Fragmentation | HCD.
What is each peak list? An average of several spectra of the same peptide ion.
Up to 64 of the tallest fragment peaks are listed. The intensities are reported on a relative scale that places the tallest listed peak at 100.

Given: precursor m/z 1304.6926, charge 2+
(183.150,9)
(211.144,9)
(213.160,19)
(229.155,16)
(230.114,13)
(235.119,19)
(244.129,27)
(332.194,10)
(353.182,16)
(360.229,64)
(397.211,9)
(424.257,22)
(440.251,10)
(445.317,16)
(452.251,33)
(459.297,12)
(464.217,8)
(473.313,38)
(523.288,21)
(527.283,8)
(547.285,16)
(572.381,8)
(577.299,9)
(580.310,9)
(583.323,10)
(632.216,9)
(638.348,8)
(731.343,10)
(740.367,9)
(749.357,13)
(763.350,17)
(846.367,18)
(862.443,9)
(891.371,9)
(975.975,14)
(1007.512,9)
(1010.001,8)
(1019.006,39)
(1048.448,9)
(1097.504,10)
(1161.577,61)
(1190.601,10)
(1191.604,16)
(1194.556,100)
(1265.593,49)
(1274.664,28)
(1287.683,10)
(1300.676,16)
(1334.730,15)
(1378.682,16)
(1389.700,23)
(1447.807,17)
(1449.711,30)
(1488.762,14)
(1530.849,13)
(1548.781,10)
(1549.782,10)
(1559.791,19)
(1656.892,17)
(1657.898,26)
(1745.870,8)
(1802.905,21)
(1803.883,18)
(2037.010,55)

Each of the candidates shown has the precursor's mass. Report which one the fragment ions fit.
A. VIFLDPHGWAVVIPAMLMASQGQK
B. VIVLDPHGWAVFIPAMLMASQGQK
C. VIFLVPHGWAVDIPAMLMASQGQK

The answer is VIFLVPHGWAVDIPAMLMASQGQK, option C. Match counts for b and y ions: 11 for A, 9 for B and 19 for C.

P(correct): 99%
Fragment assignments: {"IP-CO internal": 183.150, "IP internal": 211.144, "b2": 213.160, "PH internal": 235.119, "y3": 332.194, "b3": 360.229, "DIPA internal": 397.211, "a4": 445.317, "b4": 473.313, "y5": 547.285, "b5": 572.381, "y7-H2O": 731.343, "y7": 749.357, "y8": 862.443, "y19-H2O²⁺": 1010.001, "y19²⁺": 1019.006, "y11": 1161.577, "y12": 1274.664, "b12": 1334.730, "y13": 1389.700, "b13": 1447.807, "y14": 1488.762, "y15": 1559.791, "y16": 1745.870, "y17": 1802.905, "y17 M+1": 1803.883, "y19": 2037.010}